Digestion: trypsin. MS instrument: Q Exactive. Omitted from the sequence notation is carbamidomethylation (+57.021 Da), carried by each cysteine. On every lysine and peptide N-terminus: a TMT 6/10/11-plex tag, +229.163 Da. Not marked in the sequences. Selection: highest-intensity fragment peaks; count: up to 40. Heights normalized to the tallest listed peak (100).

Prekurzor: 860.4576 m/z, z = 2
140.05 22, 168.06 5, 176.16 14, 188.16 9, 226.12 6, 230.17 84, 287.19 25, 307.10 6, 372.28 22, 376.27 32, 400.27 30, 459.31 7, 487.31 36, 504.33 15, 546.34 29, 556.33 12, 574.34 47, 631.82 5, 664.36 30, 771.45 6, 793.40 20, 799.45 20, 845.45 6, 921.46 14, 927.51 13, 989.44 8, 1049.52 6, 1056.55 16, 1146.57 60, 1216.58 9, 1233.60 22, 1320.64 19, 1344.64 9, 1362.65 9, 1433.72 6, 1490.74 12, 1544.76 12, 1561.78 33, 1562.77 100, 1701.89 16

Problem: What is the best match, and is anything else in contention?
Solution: {"GLSSPQQECQK": "firm, 99%"}

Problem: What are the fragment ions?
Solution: 226.12 (internal-PQ); 230.17 (whole tag); 287.19 (b1); 372.28 (a2); 376.27 (y1); 400.27 (b2); 459.31 (a3); 487.31 (b3); 504.33 (y2); 546.34 (a4); 556.33 (b4-H2O); 574.34 (b4); 664.36 (y3); 771.45 (a6); 793.40 (y4); 799.45 (b6); 921.46 (y5); 927.51 (b7); 1049.52 (y6); 1056.55 (b8); 1146.57 (y7); 1216.58 (b9); 1233.60 (y8); 1320.64 (y9); 1344.64 (b10); 1433.72 (y10)

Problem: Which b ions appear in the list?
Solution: b1, b2, b3, b4, b6, b7, b8, b9 and b10.

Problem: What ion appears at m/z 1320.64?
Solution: Peak at m/z 1320.64, assigned y9: the last 9 residues (SSPQQECQK), charge 1+.